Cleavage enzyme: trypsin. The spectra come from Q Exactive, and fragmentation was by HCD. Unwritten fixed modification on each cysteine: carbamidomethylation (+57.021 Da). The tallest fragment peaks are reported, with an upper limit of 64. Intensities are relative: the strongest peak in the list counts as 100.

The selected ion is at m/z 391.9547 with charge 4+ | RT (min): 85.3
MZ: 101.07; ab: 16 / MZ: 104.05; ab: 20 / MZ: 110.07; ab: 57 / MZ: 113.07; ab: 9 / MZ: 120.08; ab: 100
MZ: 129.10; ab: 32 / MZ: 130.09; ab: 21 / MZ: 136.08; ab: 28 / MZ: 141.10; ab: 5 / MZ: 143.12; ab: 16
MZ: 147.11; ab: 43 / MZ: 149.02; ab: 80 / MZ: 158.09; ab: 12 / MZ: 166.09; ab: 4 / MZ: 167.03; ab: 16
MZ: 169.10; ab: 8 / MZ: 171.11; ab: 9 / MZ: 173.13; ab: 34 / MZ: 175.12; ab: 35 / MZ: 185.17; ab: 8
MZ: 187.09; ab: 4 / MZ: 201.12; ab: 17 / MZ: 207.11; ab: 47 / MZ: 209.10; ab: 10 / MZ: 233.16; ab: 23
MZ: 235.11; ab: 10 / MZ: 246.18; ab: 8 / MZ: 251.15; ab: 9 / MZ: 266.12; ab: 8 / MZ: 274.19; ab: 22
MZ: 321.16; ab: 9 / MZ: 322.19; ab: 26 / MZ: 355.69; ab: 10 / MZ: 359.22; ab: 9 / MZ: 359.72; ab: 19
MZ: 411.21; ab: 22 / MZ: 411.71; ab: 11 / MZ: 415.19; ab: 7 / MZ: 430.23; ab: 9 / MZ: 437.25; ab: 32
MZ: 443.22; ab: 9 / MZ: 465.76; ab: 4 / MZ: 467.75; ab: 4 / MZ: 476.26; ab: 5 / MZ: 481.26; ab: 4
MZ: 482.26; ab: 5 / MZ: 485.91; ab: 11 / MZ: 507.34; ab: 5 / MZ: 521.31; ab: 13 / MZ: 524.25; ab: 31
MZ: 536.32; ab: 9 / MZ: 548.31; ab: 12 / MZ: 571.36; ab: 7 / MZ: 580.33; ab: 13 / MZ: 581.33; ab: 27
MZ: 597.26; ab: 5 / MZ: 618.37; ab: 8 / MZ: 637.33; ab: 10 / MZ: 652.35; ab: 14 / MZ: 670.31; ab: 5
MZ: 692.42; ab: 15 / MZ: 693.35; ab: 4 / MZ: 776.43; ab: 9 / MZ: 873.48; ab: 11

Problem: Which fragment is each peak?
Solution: [(175.12, "y1+ +R"), (274.19, "y2+ +V"), (209.10, "b2+ +HA"), (693.35, "b6+"), (411.21, "b7++ +Q"), (467.75, "b8++ +L"), (158.09, "y1-NH3+"), (101.07, "imm(Q)"), (110.07, "imm(H)"), (120.08, "imm(F)")]

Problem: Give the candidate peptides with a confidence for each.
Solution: HAFSLHQLQNDVR
ID confidence: near certain, 98%

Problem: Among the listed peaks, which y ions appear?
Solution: y1 and y2.